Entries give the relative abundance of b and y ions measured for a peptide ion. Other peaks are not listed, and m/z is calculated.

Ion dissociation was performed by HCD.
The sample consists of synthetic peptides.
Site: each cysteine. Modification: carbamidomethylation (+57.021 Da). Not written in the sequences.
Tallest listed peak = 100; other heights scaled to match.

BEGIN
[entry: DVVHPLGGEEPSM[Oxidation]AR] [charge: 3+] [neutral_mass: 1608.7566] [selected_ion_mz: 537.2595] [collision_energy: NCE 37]
m/z & int & label \\
175.119 & 9 & y1 \\
215.103 & 14 & b2 \\
240.615 & 1 & y4^2 \\
246.156 & 11 & y2 \\
289.142 & 54 & y5^2 \\
314.171 & 3 & b3 \\
393.191 & 9 & y3 \\
451.230 & 54 & b4 \\
480.223 & 41 & y4 \\
548.283 & 6 & b5 \\
577.276 & 100 & y5 \\
661.367 & 9 & b6 \\
706.319 & 6 & y6 \\
718.388 & 6 & b7 \\
775.410 & 19 & b8 \\
904.452 & 30 & b9 \\
949.404 & 3 & y9 \\
1033.495 & 6 & b10 \\
1159.541 & 4 & y11 \\
END

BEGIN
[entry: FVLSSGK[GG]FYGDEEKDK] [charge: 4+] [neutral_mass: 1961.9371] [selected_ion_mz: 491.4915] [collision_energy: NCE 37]
m/z & int & label \\
147.113 & 19 & y1 \\
247.144 & 52 & b2 \\
262.140 & 33 & y2 \\
360.228 & 4 & b3 \\
382.177 & 2 & y6^2 \\
390.235 & 32 & y3 \\
410.688 & 8 & y7^2 \\
492.219 & 18 & y8^2 \\
519.277 & 27 & y4 \\
565.754 & 6 & y9^2 \\
648.320 & 34 & y5 \\
686.823 & 10 & y10^2 \\
715.333 & 11 & y11^2 \\
758.849 & 13 & y12^2 \\
763.347 & 21 & y6 \\
802.365 & 28 & y13^2 \\
820.368 & 100 & y7 \\
983.432 & 74 & y8 \\
1130.500 & 64 & y9 \\
END

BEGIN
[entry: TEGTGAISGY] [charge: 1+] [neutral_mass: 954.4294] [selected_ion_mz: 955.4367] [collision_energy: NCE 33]
m/z & int & label \\
182.081 & 30 & y1 \\
231.098 & 47 & b2 \\
239.103 & 27 & y2 \\
288.119 & 43 & b3 \\
326.135 & 67 & y3 \\
389.167 & 23 & b4 \\
439.219 & 23 & y4 \\
446.188 & 13 & b5 \\
510.256 & 7 & y5 \\
517.225 & 100 & b6 \\
567.277 & 13 & y6 \\
630.309 & 30 & b7 \\
668.325 & 7 & y7 \\
717.341 & 7 & b8 \\
725.346 & 7 & y8 \\
END

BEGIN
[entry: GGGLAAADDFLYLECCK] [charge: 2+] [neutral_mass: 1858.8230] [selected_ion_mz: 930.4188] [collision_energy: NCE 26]
m/z & int & label \\
147.113 & 3 & y1 \\
172.072 & 5 & b3 \\
285.156 & 21 & b4 \\
307.143 & 9 & y2 \\
356.193 & 37 & b5 \\
427.230 & 39 & b6 \\
467.174 & 35 & y3 \\
498.267 & 19 & b7 \\
596.217 & 44 & y4 \\
613.294 & 7 & b8 \\
709.301 & 46 & y5 \\
728.321 & 7 & b9 \\
788.345 & 6 & y13^2 \\
872.364 & 64 & y6 \\
875.389 & 8 & b10 \\
901.908 & 1 & y16^2 \\
985.448 & 30 & y7 \\
988.473 & 11 & b11 \\
1132.517 & 23 & y8 \\
1151.537 & 9 & b12 \\
1247.543 & 29 & y9 \\
1264.621 & 6 & b13 \\
1362.570 & 76 & y10 \\
1393.663 & 3 & b14 \\
1433.608 & 100 & y11 \\
1504.645 & 83 & y12 \\
1575.682 & 43 & y13 \\
END